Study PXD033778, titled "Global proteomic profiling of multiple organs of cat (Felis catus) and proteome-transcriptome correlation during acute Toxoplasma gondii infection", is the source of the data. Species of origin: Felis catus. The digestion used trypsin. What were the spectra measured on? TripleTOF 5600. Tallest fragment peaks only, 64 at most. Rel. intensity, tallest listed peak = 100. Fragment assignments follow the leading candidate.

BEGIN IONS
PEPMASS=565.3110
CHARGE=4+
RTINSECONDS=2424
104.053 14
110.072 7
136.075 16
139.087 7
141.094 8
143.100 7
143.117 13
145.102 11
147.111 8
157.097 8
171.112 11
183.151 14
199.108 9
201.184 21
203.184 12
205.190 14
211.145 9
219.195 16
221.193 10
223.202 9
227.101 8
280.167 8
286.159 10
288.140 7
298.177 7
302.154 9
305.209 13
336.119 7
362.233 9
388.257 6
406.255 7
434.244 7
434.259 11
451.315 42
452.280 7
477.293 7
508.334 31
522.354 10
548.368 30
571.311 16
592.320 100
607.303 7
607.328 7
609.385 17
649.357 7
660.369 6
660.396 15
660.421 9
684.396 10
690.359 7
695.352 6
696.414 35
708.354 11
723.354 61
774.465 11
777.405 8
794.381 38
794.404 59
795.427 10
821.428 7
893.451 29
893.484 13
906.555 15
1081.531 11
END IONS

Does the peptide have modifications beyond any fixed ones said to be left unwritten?
Yes, it carries an iTRAQ 8-plex tag on the N-terminus and an iTRAQ 8-plex tag on K17.

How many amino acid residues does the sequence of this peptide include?
The peptide has 17 residues.

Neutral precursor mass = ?
The value is 2257.215 Da, the product of (m/z − 1.00728) and 4.

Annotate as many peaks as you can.
y1 +K(itraq8) 451.315 | y2 +G 508.334 | y3 +T 609.385 | y4 +S 696.414 | y6 +PL 906.555 | b1 +(itraq8)-T 406.255 | b2 +A 477.293 | b3 +D 592.320 | b4 +M 723.354 | b5 +A 794.404 | b6 +V 893.484 | b8 +MG 1081.531 | int. AV-CO 143.117 | int. AV 171.112 | int. PL 211.145 | int. MAV 302.154 | Imm-M 104.053 | whole tag 305.209

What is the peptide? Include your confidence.
(itraq8)-TADMAVMGLASPLSTGK(itraq8)
Est. probability: 99%